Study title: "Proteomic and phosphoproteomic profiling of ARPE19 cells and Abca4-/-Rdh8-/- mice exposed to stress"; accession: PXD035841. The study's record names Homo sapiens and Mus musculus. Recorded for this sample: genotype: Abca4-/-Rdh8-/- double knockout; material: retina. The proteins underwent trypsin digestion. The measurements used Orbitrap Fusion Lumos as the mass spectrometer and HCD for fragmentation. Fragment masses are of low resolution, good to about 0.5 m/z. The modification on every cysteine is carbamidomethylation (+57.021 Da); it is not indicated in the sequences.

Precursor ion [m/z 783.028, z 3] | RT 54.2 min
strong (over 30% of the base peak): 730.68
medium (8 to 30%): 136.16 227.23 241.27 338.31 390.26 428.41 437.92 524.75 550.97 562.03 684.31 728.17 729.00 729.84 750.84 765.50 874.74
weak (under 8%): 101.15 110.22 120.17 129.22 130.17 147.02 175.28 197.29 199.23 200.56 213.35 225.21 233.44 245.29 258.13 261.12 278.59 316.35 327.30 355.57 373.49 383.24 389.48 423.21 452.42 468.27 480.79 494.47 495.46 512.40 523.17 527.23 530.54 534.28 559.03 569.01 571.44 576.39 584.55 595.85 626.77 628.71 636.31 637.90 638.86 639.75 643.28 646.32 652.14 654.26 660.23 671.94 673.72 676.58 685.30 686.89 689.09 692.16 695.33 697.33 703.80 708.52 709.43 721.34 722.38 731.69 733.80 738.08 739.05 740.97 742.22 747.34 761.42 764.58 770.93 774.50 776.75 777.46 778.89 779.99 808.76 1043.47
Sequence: YPEWLQSHQDSTPPEQFEK picked at isotope +1
Confidence: highly likely, 85%
Other possibilities: none of these - less likely, 15%
Modified residues: none
Formula: C106H148N26O35
Taxon: Mus musculus
Peaks accounted for: 423.21 (y3 +FEK), 777.46 (y6 +PEQ), 874.74 (y7 +P), 437.92 (y7^2), 765.50 (y13^2), 261.12 (b2 +YP), 390.26 (b3 +E), 728.17 (b12-H2O^2), 110.22 (immonium H), 120.17 (immonium F), 136.16 (immonium Y)